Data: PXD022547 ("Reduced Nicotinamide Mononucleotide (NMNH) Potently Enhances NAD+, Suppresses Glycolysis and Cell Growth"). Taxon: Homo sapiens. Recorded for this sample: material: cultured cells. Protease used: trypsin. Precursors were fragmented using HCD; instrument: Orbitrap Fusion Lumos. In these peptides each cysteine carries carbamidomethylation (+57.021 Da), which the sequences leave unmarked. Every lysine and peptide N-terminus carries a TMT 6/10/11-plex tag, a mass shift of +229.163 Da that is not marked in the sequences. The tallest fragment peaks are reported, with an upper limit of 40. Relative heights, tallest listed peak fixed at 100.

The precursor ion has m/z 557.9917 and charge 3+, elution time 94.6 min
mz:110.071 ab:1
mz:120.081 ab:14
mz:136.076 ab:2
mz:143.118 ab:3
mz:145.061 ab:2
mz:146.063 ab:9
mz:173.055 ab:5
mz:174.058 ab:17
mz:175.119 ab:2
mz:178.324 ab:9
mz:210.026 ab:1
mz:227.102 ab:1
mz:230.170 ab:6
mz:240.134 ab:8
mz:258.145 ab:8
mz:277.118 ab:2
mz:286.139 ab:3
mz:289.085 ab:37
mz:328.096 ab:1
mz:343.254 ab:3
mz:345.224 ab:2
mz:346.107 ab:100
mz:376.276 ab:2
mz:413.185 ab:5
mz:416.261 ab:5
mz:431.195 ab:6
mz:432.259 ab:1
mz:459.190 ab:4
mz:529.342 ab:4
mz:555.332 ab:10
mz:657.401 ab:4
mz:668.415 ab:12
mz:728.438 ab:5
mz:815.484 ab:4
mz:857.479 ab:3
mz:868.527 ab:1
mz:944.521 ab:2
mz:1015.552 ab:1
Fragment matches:
m/z 120.081: F immonium
m/z 175.119: y1
m/z 230.170: cleaved tag
m/z 343.254: b1
m/z 345.224: y3
m/z 416.261: y4
m/z 529.342: y5
m/z 555.332: b3
m/z 657.401: y6
m/z 668.415: b4
m/z 728.438: y7
m/z 815.484: b5
m/z 857.479: y8
m/z 944.521: b6
m/z 1015.552: b7
Candidate sequences:
#1 LPDIFEAQIAGLR [almost certain]
Elemental formula: C74[13C]4H127N18[15N]O21
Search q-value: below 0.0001
Source protein: Keratin, type II cytoskeletal 7 (KRT7, P08729)
Protein's organism: Homo sapiens
Neutral mass: 1670.953 Da
Residues whose order the peaks leave open: P2-D3, G11-L12